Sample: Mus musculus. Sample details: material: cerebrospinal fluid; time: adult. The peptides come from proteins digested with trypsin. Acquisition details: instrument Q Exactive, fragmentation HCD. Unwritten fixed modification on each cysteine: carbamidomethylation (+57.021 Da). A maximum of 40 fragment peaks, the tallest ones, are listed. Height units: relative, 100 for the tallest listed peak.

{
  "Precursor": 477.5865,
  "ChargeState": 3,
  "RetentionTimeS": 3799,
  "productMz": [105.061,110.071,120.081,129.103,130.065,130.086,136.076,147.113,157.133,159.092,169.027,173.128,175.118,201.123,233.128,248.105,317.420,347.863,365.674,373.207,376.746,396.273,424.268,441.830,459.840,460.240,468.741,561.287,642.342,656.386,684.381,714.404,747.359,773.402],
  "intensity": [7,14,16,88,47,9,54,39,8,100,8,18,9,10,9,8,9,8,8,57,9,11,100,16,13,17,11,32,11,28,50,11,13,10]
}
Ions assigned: 129.103 is y1-H2O, 130.086 is y1-NH3, 136.076 is immonium Y, 147.113 is y1, 159.092 is immonium W, 365.674 is y6-NH3++, 373.207 is y3, 396.273 is a4, 424.268 is b4, 460.240 is y4, 561.287 is y5, 656.386 is a6, 684.381 is b6, 747.359 is y6
ID: RPVAPYWTSPEK
Match confidence: 99%
Other contenders: -
PTMs: none | Calculated mass: 1429.7354 Da | Error: +1.6 ppm | Matched intensity: 71% | Protein match: Fibroblast growth factor receptor 1 (Fgfr1, P16092)